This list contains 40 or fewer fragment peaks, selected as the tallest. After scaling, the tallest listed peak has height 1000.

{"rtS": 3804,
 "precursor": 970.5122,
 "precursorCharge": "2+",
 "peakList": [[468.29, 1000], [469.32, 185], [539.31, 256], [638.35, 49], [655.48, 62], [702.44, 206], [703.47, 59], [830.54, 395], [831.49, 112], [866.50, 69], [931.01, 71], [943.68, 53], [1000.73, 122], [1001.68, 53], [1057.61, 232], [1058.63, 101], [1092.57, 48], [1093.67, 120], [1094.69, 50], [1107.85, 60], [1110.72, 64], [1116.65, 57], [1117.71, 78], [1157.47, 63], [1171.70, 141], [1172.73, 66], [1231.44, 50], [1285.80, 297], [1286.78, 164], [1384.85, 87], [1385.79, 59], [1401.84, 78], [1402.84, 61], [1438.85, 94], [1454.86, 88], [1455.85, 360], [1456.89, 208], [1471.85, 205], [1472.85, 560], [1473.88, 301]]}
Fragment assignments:
m/z 468.29: y4
m/z 539.31: y5
m/z 702.44: y6
m/z 830.54: y7
m/z 943.68: y8
m/z 1000.73: y9
m/z 1057.61: y10
m/z 1171.70: y11
m/z 1285.80: y12
m/z 1471.85: y13
m/z 469.32: b5
m/z 655.48: b6
m/z 1110.72: b11
m/z 1401.84: b13
m/z 1472.85: b14
m/z 638.35: b6-NH3
m/z 866.50: b8-NH3
m/z 1092.57: b11-H2O
m/z 1093.67: b11-NH3
m/z 1384.85: b13-NH3
m/z 1455.85: b14-NH3
m/z 1454.86: b14-H2O or y13-NH3
m/z 703.47: y6 isotope
m/z 831.49: y7 isotope
m/z 1001.68: y9 isotope
m/z 1058.63: y10 isotope
m/z 1094.69: b11-NH3 isotope
m/z 1172.73: y11 isotope
m/z 1286.78: y12 isotope
m/z 1385.79: b13-NH3 isotope
m/z 1402.84: b13 isotope
m/z 1456.89: b14-NH3 isotope
m/z 1473.88: b14 isotope
Peptide matches:
#1 GLNALWNNGGIQYAPPVR (confident)
Mods: none
Monoisotopic mass: 1939.0064 Da
Explained intensity: 93%
Observed mass: 1939.010 Da
Residues whose order the peaks leave open: G1-L5, P15-R18

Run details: Protein digestion was performed with trypsin. Expect fragment mass errors of up to 0.5 m/z.